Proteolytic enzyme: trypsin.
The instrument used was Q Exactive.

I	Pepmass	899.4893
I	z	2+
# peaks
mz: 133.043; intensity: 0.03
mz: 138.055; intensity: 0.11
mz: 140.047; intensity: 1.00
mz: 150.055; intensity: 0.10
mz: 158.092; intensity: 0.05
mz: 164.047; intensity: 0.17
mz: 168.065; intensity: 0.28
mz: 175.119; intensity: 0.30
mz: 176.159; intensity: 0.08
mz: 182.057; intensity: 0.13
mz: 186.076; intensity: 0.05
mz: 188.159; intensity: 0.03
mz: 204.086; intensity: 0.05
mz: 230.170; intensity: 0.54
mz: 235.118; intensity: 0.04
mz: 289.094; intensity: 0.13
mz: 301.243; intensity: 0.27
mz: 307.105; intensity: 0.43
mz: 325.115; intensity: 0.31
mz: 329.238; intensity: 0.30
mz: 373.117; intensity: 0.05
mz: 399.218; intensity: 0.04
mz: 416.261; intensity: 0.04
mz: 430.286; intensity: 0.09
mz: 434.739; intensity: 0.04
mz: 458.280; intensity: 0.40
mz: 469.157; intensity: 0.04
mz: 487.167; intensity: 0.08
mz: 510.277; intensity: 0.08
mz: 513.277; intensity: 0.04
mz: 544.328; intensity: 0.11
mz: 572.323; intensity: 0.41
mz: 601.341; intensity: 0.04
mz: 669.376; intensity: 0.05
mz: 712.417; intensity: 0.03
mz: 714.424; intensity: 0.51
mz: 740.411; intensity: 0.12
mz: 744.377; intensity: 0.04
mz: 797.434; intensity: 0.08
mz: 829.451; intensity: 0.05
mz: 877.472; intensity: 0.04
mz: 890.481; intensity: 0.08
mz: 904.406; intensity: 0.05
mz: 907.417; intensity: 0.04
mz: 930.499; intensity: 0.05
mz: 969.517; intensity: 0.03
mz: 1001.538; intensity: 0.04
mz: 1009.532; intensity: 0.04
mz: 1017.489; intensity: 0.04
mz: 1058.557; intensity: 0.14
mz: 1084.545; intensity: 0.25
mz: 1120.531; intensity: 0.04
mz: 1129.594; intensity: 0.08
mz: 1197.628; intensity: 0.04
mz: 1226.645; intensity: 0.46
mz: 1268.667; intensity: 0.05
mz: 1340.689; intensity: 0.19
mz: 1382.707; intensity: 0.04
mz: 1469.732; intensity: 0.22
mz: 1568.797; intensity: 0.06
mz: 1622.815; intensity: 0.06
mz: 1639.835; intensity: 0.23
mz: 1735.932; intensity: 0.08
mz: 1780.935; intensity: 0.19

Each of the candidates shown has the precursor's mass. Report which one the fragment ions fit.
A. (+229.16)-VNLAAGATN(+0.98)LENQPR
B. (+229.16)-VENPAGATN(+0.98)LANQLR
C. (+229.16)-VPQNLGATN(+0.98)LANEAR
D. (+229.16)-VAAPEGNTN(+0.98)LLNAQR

Chosen: B ((+229.16)-VENPAGATN(+0.98)LANQLR). The matched b and y ions number 3 for A, 23 for B, 4 for C and 10 for D.

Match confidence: very high, 99%
Peaks accounted for:
- 230.170: whole tag
- 714.424: y6
- 1226.645: y12
- 572.323: b3
- 458.280: b2
- 329.238: b1
- 175.119: y1
- 301.243: a1
- 1084.545: b9
- 1469.732: y14
- 1340.689: y13
- 1058.557: y10
- 740.411: b5
- 544.328: a3
- 430.286: a2
- 890.481: precursor-H2O^2+
- 797.434: b6
- 1129.594: y11
- 930.499: y8
- 829.451: y7
- 669.376: b4
- 158.092: y1-NH3
- 1268.667: b11
- 1382.707: b12
- 1197.628: b10
- 416.261: y3
- 601.341: y5
- 513.277: y4-NH3
- 1001.538: y9
- 969.517: b8
- 712.417: a5